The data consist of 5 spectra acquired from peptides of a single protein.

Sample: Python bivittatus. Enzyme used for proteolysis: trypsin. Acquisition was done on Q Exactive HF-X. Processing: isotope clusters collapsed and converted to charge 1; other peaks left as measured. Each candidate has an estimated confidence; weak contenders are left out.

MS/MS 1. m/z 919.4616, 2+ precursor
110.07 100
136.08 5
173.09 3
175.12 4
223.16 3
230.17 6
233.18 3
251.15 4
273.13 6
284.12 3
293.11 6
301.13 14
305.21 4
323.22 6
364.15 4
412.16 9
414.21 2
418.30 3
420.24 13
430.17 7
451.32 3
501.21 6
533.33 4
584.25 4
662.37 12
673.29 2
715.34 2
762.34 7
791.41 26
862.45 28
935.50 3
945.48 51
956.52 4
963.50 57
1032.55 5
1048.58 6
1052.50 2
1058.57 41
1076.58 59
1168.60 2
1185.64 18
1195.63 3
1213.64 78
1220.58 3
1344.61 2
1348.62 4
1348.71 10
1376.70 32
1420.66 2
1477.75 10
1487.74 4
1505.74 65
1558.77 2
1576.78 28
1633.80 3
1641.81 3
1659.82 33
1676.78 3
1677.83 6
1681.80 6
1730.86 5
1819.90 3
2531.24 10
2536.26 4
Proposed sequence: [+304.2071]-DLEEATLHYEATAA
Certainty: almost certain, 99%
Annotated peaks:
110.07 100 immonium H
136.08 5 immonium Y
173.09 3 int. AT
175.12 4 unknown
223.16 3 int. LH-CO
230.17 6 unknown
233.18 3 unknown
251.15 4 int. LH
273.13 6 int. HY-CO
284.12 3 unknown
293.11 6 int. YE
301.13 14 int. HY
305.21 4 whole tag
323.22 6 unknown
364.15 4 int. YEA
412.16 9 int. HYE-H2O
414.21 2 int. LHY
418.30 3 unknown
420.24 13 b1+
430.17 7 int. HYE
451.32 3 unknown
501.21 6 int. HYEA
533.33 4 b2+
584.25 4 unknown
662.37 12 b3+
673.29 2 unknown
715.34 2 unknown
762.34 7 y7+
791.41 26 b4+
862.45 28 b5+
935.50 3 a6+
945.48 51 b6-H2O+
956.52 4 unknown
963.50 57 b6+
1032.55 5 unknown
1048.58 6 a7+
1052.50 2 unknown
1058.57 41 b7-H2O+
1076.58 59 b7+
1168.60 2 unknown
1185.64 18 a8+
1195.63 3 b8-H2O+
1213.64 78 b8+
1220.58 3 unknown
1344.61 2 unknown
1348.62 4 unknown
1348.71 10 a9+
1376.70 32 b9+
1420.66 2 unknown
1477.75 10 a10+
1487.74 4 b10-H2O+
1505.74 65 b10+
1558.77 2 b11-H2O+
1576.78 28 b11+
1633.80 3 unknown
1641.81 3 unknown
1659.82 33 b12-H2O+
1676.78 3 unknown
1677.83 6 b12+
1681.80 6 unknown
1730.86 5 b13-H2O+
1819.90 3 unknown
2531.24 10 unknown
2536.26 4 unknown

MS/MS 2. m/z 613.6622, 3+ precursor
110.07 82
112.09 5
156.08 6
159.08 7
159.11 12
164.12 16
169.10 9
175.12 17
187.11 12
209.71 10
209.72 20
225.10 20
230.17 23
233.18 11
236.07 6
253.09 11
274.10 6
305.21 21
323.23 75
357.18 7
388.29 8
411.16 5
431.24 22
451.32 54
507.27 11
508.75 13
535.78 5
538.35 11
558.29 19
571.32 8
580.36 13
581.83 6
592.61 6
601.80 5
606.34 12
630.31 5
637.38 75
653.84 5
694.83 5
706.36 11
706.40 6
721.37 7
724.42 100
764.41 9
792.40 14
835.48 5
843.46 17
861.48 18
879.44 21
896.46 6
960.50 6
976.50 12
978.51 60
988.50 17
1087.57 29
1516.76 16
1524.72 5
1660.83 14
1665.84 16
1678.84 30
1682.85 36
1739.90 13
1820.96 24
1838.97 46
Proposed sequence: [+304.2071]-VSADSVDHSGEK[+304.2071]
Certainty: almost certain, 99%
Annotated peaks:
110.07 82 immonium H
112.09 5 unknown
156.08 6 unknown
159.08 7 int. SA
159.11 12 int. SV-CO
164.12 16 unknown
169.10 9 int. SV-H2O
175.12 17 unknown
187.11 12 int. SV
209.71 10 unknown
209.72 20 unknown
225.10 20 int. HS
230.17 23 unknown
233.18 11 unknown
236.07 6 unknown
253.09 11 int. DH
274.10 6 int. SAD
305.21 21 whole tag
323.23 75 unknown
357.18 7 unknown
388.29 8 unknown
411.16 5 int. HSGE
431.24 22 y5++
451.32 54 y1+
507.27 11 unknown
508.75 13 unknown
535.78 5 unknown
538.35 11 unknown
558.29 19 b8++
571.32 8 unknown
580.36 13 y2+
581.83 6 unknown
592.61 6 unknown
601.80 5 b9++
606.34 12 unknown
630.31 5 b10++
637.38 75 y3+
653.84 5 unknown
694.83 5 b11++
706.36 11 unknown
706.40 6 y4-H2O+
721.37 7 unknown
724.42 100 y4+
764.41 9 b5+
792.40 14 unknown
835.48 5 unknown
843.46 17 y5-H2O+
861.48 18 y5+
879.44 21 unknown
896.46 6 unknown
960.50 6 b7-H2O+
976.50 12 y6+
978.51 60 b7+
988.50 17 unknown
1087.57 29 unknown
1516.76 16 unknown
1524.72 5 unknown
1660.83 14 unknown
1665.84 16 unknown
1678.84 30 unknown
1682.85 36 unknown
1739.90 13 unknown
1820.96 24 unknown
1838.97 46 precursor+

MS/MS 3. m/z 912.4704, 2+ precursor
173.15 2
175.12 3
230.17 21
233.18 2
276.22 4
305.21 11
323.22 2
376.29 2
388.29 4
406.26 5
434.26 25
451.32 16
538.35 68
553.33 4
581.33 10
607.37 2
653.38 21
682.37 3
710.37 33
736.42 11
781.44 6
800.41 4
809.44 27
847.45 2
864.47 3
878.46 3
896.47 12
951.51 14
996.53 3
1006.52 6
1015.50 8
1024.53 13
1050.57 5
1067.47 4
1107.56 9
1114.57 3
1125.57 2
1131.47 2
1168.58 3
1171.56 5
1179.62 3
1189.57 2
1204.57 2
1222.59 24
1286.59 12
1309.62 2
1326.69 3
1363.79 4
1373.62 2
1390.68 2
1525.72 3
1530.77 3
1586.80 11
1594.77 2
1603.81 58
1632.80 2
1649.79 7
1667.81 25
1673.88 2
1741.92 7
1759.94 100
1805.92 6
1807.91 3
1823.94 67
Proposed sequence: [+304.2071]-EFEVSQM[+15.9949]N[+0.9840]SK[+304.2071]
Certainty: almost certain, 99%
Annotated peaks:
173.15 2 unknown
175.12 3 unknown
230.17 21 unknown
233.18 2 unknown
276.22 4 unknown
305.21 11 whole tag
323.22 2 unknown
376.29 2 unknown
388.29 4 unknown
406.26 5 a1+
434.26 25 b1+
451.32 16 y1+
538.35 68 y2+
553.33 4 a2+
581.33 10 b2+
607.37 2 unknown
653.38 21 y3+
682.37 3 a3+
710.37 33 b3+
736.42 11 y4-CH4SO+
781.44 6 a4+
800.41 4 y4+
809.44 27 b4+
847.45 2 unknown
864.47 3 y5-CH4SO+
878.46 3 b5-H2O+
896.47 12 b5+
951.51 14 y6-CH4SO+
996.53 3 a6+
1006.52 6 b6-H2O+
1015.50 8 y6+
1024.53 13 b6+
1050.57 5 y7-CH4SO+
1067.47 4 unknown
1107.56 9 b7-CH4SO+
1114.57 3 y7+
1125.57 2 unknown
1131.47 2 unknown
1168.58 3 unknown
1171.56 5 b7+
1179.62 3 y8-CH4SO+
1189.57 2 unknown
1204.57 2 unknown
1222.59 24 b8-CH4SO+
1286.59 12 b8+
1309.62 2 b9-CH4SO+
1326.69 3 y9-CH4SO+
1363.79 4 unknown
1373.62 2 b9+
1390.68 2 y9+
1525.72 3 unknown
1530.77 3 unknown
1586.80 11 unknown
1594.77 2 unknown
1603.81 58 unknown
1632.80 2 unknown
1649.79 7 unknown
1667.81 25 unknown
1673.88 2 unknown
1741.92 7 unknown
1759.94 100 unknown
1805.92 6 unknown
1807.91 3 unknown
1823.94 67 precursor+

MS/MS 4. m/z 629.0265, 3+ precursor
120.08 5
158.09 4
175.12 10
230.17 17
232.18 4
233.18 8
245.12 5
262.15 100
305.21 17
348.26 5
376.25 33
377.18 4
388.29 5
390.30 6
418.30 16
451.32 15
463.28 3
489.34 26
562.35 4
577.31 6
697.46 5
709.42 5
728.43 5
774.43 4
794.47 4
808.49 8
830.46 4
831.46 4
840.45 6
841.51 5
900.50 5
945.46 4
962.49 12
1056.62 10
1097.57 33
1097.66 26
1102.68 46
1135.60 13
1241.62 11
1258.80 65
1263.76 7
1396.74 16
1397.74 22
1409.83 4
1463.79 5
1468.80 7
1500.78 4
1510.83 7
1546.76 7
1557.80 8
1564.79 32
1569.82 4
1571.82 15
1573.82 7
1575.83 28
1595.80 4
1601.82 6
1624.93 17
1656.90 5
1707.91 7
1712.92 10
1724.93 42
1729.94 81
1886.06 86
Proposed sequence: [+304.2071]-AIPEDK[+304.2071]FVDSR
Certainty: almost certain, 99%
Annotated peaks:
120.08 5 immonium F
158.09 4 y1-NH3+
175.12 10 y1+
230.17 17 unknown
232.18 4 unknown
233.18 8 unknown
245.12 5 y2-NH3+
262.15 100 y2+
305.21 17 whole tag
348.26 5 a1+
376.25 33 b1+
377.18 4 y3+
388.29 5 unknown
390.30 6 unknown
418.30 16 unknown
451.32 15 unknown
463.28 3 unknown
489.34 26 b2+
562.35 4 unknown
577.31 6 y7-NH3++
697.46 5 unknown
709.42 5 unknown
728.43 5 unknown
774.43 4 int. PEDK[+304.2071]
794.47 4 int. DK[+304.2071]FV
808.49 8 unknown
830.46 4 b5+
831.46 4 unknown
840.45 6 unknown
841.51 5 unknown
900.50 5 unknown
945.46 4 unknown
962.49 12 unknown
1056.62 10 unknown
1097.57 33 unknown
1097.66 26 unknown
1102.68 46 unknown
1135.60 13 unknown
1241.62 11 unknown
1258.80 65 unknown
1263.76 7 unknown
1396.74 16 y9+
1397.74 22 y9+ isotope
1409.83 4 b7+
1463.79 5 unknown
1468.80 7 unknown
1500.78 4 unknown
1510.83 7 unknown
1546.76 7 unknown
1557.80 8 unknown
1564.79 32 unknown
1569.82 4 unknown
1571.82 15 unknown
1573.82 7 unknown
1575.83 28 unknown
1595.80 4 unknown
1601.82 6 unknown
1624.93 17 unknown
1656.90 5 unknown
1707.91 7 unknown
1712.92 10 unknown
1724.93 42 unknown
1729.94 81 unknown
1886.06 86 unknown

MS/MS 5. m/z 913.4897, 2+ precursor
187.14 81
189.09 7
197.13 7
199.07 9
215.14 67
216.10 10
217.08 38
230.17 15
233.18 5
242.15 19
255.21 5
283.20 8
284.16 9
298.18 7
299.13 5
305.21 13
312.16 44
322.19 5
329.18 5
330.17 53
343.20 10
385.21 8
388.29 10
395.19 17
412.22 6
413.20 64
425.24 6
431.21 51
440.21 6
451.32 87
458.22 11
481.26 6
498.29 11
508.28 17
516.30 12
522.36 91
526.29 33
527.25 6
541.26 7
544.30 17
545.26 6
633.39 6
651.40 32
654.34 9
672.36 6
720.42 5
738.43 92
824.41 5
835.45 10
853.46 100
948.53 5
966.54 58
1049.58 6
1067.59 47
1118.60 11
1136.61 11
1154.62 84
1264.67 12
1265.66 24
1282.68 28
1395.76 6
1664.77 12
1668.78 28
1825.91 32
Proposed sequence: TIDTLQSTLDSEAK[+304.2071]
Certainty: almost certain, 99%
Annotated peaks:
187.14 81 a2+
189.09 7 int. ST
197.13 7 b2-H2O+
199.07 9 int. DT-H2O
215.14 67 b2+
216.10 10 int. QS
217.08 38 int. DT
230.17 15 unknown
233.18 5 unknown
242.15 19 int. LQ
255.21 5 unknown
283.20 8 unknown
284.16 9 unknown
298.18 7 unknown
299.13 5 unknown
305.21 13 whole tag
312.16 44 b3-H2O+
322.19 5 unknown
329.18 5 int. LQS
330.17 53 b3+
343.20 10 int. TLQ
385.21 8 unknown
388.29 10 unknown
395.19 17 unknown
412.22 6 unknown
413.20 64 b4-H2O+
425.24 6 unknown
431.21 51 b4+
440.21 6 unknown
451.32 87 y1+
458.22 11 int. DTLQ
481.26 6 unknown
498.29 11 unknown
508.28 17 unknown
516.30 12 a5+
522.36 91 y2+
526.29 33 b5-H2O+
527.25 6 unknown
541.26 7 unknown
544.30 17 b5+
545.26 6 unknown
633.39 6 y3-H2O+
651.40 32 y3+
654.34 9 b6-H2O+
672.36 6 b6+
720.42 5 y4-H2O+
738.43 92 y4+
824.41 5 unknown
835.45 10 y5-H2O+
853.46 100 y5+
948.53 5 y6-H2O+
966.54 58 y6+
1049.58 6 y7-H2O+
1067.59 47 y7+
1118.60 11 unknown
1136.61 11 y8-H2O+
1154.62 84 y8+
1264.67 12 y9-H2O+
1265.66 24 y9-NH3+
1282.68 28 y9+
1395.76 6 y10+
1664.77 12 unknown
1668.78 28 unknown
1825.91 32 unknown

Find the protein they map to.
Myosin heavy chain, cardiac muscle isoform isoform X3 (LOC103050634, A0A9F2QWV4).